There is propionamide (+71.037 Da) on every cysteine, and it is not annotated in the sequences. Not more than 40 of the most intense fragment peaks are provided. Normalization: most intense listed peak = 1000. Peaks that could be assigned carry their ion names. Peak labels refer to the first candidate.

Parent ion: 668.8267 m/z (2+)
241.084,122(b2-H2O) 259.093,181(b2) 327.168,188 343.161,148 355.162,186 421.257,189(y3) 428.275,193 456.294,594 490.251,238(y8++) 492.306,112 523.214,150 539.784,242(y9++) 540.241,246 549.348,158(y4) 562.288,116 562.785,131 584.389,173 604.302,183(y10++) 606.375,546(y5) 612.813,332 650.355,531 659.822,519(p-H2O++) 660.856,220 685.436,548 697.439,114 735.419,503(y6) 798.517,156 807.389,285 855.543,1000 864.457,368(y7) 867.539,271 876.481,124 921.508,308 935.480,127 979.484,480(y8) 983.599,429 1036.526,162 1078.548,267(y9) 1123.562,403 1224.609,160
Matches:
1. EEVDEEGKFVR [near certain]
Calculated monoisotopic mass: 1335.6307 Da
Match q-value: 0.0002
Protein match: Prelamin-A/C (LMNA, P02545)
Protein positions: 443-453
Taxon: Homo sapiens
Neutral mass: 1335.639 Da
Peptide ends: one end was not made by the enzyme
Order not fixed by the main ion series: F9-R11

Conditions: The specimen is from Homo sapiens. The sample: material: cerebral cortex; clinical group: Alzheimer disease; extract: sarkosyl-insoluble fraction. Protease used: trypsin. Which instrument? timsTOF Pro.